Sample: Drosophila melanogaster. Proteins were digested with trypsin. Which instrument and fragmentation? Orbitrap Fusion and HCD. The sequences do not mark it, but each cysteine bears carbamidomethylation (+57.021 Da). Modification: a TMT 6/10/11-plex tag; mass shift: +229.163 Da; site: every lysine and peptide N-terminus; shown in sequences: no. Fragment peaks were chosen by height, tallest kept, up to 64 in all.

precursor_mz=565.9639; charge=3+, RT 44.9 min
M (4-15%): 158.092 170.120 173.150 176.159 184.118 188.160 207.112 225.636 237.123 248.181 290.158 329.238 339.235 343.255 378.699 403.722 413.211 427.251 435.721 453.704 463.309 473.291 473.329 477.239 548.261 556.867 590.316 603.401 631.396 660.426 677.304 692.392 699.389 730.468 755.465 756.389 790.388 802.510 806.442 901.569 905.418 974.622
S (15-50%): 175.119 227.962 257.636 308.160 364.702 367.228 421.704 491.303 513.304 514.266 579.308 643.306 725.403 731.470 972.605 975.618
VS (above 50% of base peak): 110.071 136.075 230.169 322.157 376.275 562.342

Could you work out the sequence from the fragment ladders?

The precursor at m/z 565.9639, charge 3+, has a neutral mass of 1694.870 Da.

Beginning at water plus a proton (19.018), read the y ions from the C-terminus:
y1 376.275: +357.257 = K(+229.16)
y2 491.303: +115.028 = D
y3 562.342: +71.039 = A
y4 725.403: +163.061 = Y
Last y ion to whole peptide (MH+): 970.47 = a gap (residues unknown)

Here is the b series, read from the N-terminus and starting from a proton (1.007):
b1 367.228: +366.221 = H with the terminal +229.16
b2 514.266: +147.038 = M(+15.99)
b3 643.306: +129.040 = E
b4 756.389: +113.083 = L/I

From b 756.389, y 725.403 and the neutral mass: 215.09 = a mass that would fit N + T, or Q + S

Partial sequence: HM[Oxidation]EL{215.09}YADK. Read L as L or I.

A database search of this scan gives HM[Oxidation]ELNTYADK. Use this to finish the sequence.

Gap 215.09 -> NT (215.091)
Peptide mass: 1694.870 Da (calculated).

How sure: almost certain, 99%
Peak annotations: 110.071 = immonium H, 136.075 = immonium Y, 184.118 = b1²⁺, 230.169 = whole tag, 257.636 = b2²⁺, 322.157 = b3²⁺, 339.235 = a1, 367.228 = b1, 376.275 = y1, 378.699 = b4²⁺, 435.721 = b5²⁺, 473.291 = y2-H2O, 477.239 = b6-H2O²⁺, 491.303 = y2, 514.266 = b2, 562.342 = y3, 579.308 = b3-CH4SO, 643.306 = b3, 692.392 = b4-CH4SO, 725.403 = y4, 756.389 = b4